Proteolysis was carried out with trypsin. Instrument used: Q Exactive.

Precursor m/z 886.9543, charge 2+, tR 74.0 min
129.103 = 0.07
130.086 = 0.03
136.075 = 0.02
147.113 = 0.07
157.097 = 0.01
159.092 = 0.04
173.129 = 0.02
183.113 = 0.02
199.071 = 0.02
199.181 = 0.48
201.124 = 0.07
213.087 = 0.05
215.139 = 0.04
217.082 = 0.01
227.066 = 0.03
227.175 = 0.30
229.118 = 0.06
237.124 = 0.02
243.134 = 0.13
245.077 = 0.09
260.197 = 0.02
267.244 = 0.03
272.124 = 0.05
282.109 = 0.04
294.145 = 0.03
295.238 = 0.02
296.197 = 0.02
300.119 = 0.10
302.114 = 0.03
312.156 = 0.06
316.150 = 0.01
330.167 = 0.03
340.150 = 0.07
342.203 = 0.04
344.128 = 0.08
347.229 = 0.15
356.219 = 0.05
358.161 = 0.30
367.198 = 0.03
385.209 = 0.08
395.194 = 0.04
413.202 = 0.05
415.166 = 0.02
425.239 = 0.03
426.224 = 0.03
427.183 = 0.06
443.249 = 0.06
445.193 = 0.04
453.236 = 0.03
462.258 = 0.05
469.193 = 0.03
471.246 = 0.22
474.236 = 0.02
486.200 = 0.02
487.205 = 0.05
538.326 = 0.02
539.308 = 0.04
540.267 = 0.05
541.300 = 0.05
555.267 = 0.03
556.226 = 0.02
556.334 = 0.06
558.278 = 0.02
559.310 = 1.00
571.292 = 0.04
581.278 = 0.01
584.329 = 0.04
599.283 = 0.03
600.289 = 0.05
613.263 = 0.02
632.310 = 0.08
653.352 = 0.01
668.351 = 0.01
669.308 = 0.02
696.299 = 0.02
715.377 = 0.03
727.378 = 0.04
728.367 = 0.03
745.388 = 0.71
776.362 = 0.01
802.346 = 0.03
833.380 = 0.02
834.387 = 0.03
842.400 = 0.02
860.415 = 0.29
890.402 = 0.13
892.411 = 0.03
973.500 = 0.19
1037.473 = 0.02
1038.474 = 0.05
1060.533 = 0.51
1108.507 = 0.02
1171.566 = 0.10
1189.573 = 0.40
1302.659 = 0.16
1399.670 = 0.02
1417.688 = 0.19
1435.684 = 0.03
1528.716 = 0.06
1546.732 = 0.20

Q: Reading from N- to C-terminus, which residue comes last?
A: K (lysine).

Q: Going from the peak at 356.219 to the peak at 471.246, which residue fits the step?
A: The gap is 115.027, which matches aspartate (D), residue mass 115.027.

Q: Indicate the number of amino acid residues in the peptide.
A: 15 residues long.

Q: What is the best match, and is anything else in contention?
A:
* LLEDLESLDWPDSIK (confidence 0.99)

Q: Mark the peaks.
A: y1+ 147.113, y2+ 260.197, y3+ 347.229, y4+ 462.258, y5+ 559.310, y6+ 745.388, y7+ 860.415, y8+ 973.500, y9+ 1060.533, y10+ 1189.573, y11+ 1302.659, y12+ 1417.688, y13+ 1546.732, b2+ 227.175, b3+ 356.219, b4+ 471.246, b5+ 584.329, y1-H2O+ 129.103, y1-NH3+ 130.086, y5-H2O+ 541.300, y6-H2O+ 727.378, y6-NH3+ 728.367, y7-H2O+ 842.400, y10-H2O+ 1171.566, y12-H2O+ 1399.670, y13-H2O+ 1528.716, b4-H2O+ 453.236, a2+ 199.181, a4+ 443.249, a5+ 556.334, int(SL-CO) 173.129, int(SL-H2O) 183.113, int(ES-H2O) 199.071, int(SL) 201.124, int(PD) 213.087, int(LE-CO) 215.139, int(ES) 217.082, int(ED-H2O) 227.066, int(DL) 229.118, int(LE) 243.134, int(ED) 245.077, int(PDS-H2O) 282.109, int(PDS) 300.119, int(DW) 302.114, int(LES-H2O) 312.156, int(SLD) 316.150, int(LES) 330.167, int(LED-H2O) 340.150, int(LED) 358.161, int(PDSI) 413.202, int(DLES) 445.193, int(WPDS) 486.200, int(EDLE) 487.205, W immonium 159.092
Probably mixed in: GVDLMNSFKPDMVIAFGGGSPMDAAK (3+, m/z 885.76): b2+ 157.097, b3+ 272.124, b4+ 385.209, y6+ 632.310, y8+ 776.362, y9+ 833.380, y10+ 890.402, y11+ 1037.473, y12+ 1108.507